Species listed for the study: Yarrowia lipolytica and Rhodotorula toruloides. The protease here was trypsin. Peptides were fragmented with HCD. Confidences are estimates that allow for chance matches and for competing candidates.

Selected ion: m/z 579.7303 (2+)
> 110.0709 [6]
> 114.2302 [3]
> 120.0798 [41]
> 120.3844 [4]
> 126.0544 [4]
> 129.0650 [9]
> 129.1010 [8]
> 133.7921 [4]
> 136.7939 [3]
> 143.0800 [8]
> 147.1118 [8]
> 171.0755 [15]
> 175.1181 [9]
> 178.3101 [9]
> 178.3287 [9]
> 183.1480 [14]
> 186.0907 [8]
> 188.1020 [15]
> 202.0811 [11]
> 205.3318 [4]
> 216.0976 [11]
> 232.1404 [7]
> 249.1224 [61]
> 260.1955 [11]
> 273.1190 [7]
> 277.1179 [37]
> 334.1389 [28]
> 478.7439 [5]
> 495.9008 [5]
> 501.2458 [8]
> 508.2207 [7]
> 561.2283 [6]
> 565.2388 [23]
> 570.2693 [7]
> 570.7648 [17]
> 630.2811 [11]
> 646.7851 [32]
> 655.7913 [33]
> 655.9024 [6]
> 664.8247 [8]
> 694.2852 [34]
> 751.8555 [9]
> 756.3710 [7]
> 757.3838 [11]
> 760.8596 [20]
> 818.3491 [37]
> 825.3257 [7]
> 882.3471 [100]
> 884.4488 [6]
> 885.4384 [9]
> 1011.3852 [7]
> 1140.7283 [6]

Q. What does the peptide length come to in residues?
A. It has 10 residues.

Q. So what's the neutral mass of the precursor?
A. 1157.446 Da, the result of (m/z minus 1.00728) times 2.

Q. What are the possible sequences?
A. FEGMEGM(ox)EGR
Estimated confidence: near certain, 99%

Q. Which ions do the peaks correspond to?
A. 120.0798 [imm(F)], 175.1181 [y1], 232.1404 [y2], 249.1224 [a2], 277.1179 [b2], 334.1389 [b3], 508.2207 [y4], 565.2388 [y5], 630.2811 [y6-CH4SO], 694.2852 [y6], 818.3491 [y8-CH4SO], 825.3257 [y7], 882.3471 [y8], 1011.3852 [y9]

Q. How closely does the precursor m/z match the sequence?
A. A theoretical m/z of 579.7313 puts the error at -1.8 ppm.

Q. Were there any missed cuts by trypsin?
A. Missed sites: 0.

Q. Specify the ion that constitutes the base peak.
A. The ion at m/z 882.3471 is y8, corresponding to the last 8 residues (GMEGMEGR), charge 1+.